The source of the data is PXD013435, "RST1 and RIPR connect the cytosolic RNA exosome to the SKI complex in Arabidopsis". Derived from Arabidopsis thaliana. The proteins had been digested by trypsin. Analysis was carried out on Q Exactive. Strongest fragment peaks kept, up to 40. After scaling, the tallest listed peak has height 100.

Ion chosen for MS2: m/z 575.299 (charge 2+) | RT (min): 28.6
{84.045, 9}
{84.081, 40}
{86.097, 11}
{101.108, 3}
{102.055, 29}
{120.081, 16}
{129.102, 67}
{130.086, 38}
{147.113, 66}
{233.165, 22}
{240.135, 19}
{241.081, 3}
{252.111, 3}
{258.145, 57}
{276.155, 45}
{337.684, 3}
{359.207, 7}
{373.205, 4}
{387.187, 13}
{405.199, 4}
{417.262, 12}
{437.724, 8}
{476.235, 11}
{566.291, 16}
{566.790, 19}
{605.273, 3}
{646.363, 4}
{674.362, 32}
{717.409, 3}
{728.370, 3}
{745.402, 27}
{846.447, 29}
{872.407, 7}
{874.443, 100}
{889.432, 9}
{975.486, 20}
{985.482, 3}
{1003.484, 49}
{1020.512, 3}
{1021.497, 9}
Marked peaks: 147.113 y1, 276.155 y2, 405.199 y3, 476.235 y4, 605.273 y5, 889.432 y7, 417.262 b3, 674.362 b5, 337.684 b5(2+), 745.402 b6, 373.205 b6(2+), 874.443 b7, 437.724 b7(2+), 1003.484 b8, 129.102 y1-H2O, 130.086 y1-NH3, 258.145 y2-H2O, 387.187 y3-H2O, 872.407 y7-NH3, 728.370 b6-NH3, 985.482 b8-H2O, 233.165 a2, 646.363 a5, 717.409 a6, 846.447 a7, 975.486 a8, 566.291 precursor-H2O(2+), 566.790 precursor-NH3(2+), 84.045 immonium E-H2O, 84.081 immonium K-NH3, 86.097 immonium L/I, 101.108 immonium K, 102.055 immonium E, 120.081 immonium F
Sequences that fit:
  FIRQEAEEK - secure, 99%
Monoisotopic mass: 1148.5826 Da
Bond coverage: 7 of 8
Measured neutral mass: 1148.583 Da
Residues whose order the peaks leave open: F1-I2